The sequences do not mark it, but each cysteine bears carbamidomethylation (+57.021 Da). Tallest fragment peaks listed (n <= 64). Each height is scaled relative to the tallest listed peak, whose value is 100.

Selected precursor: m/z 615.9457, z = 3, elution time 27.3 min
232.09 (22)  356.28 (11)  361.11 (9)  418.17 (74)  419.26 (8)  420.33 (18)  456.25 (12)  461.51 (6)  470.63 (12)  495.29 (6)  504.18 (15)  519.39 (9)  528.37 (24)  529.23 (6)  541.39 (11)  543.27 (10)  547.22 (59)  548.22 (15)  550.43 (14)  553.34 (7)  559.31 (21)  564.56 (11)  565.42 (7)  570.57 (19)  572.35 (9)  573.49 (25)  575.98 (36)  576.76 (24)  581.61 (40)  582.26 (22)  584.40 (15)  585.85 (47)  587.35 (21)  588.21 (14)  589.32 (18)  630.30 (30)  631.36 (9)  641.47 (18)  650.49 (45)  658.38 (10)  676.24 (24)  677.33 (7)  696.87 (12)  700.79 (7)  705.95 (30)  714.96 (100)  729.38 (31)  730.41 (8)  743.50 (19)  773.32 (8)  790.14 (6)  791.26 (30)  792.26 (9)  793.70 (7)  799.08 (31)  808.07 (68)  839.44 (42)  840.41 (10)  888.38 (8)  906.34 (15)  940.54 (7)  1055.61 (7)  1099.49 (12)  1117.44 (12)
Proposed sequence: RIADSSVQT[Dehydrated]DDEEGEGR
Posterior probability: 0.55
Precursor neutral mass: 1844.815 Da
Annotated peaks:
232.09 (22) [y2]  356.28 (11) [?]  361.11 (9) [y3]  418.17 (74) [y4]  419.26 (8) [y4 isotope]  420.33 (18) [b8-H2O++]  456.25 (12) [b4]  461.51 (6) [?]  470.63 (12) [b9++]  495.29 (6) [y9++]  504.18 (15) [?]  519.39 (9) [b10-H2O++]  528.37 (24) [b10++]  529.23 (6) [?]  541.39 (11) [?]  543.27 (10) [b5]  547.22 (59) [y5]  548.22 (15) [y5 isotope]  550.43 (14) [?]  553.34 (7) [?]  559.31 (21) [y10++]  564.56 (11) [?]  565.42 (7) [?]  570.57 (19) [?]  572.35 (9) [?]  573.49 (25) [?]  575.98 (36) [?]  576.76 (24) [?]  581.61 (40) [?]  582.26 (22) [?]  584.40 (15) [?]  585.85 (47) [b11++]  587.35 (21) [?]  588.21 (14) [?]  589.32 (18) [?]  630.30 (30) [b6]  631.36 (9) [b6 isotope]  641.47 (18) [b12-H2O++]  650.49 (45) [b12++]  658.38 (10) [?]  676.24 (24) [y6]  677.33 (7) [y6 isotope]  696.87 (12) [?]  700.79 (7) [?]  705.95 (30) [b13-H2O++]  714.96 (100) [b13++]  729.38 (31) [b7]  730.41 (8) [b7 isotope]  743.50 (19) [b14++]  773.32 (8) [y7-H2O]  790.14 (6) [?]  791.26 (30) [y7]  792.26 (9) [y7 isotope]  793.70 (7) [?]  799.08 (31) [?]  808.07 (68) [b15++]  839.44 (42) [b8-H2O]  840.41 (10) [b8-H2O isotope]  888.38 (8) [y8-H2O]  906.34 (15) [y8]  940.54 (7) [b9]  1055.61 (7) [b10]  1099.49 (12) [?]  1117.44 (12) [y10]

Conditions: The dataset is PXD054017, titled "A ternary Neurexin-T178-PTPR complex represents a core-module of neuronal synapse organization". Organisms in this study: Mus musculus and Rattus norvegicus. The sample: material: brain membrane fraction; treatment: affinity purification with anti-NXPH1; method: Orbitrap Elite, CID top10. The peptides result from digestion with trypsin. Fragmentation type: CID. The fragment scans are low resolution (about ±0.5 m/z).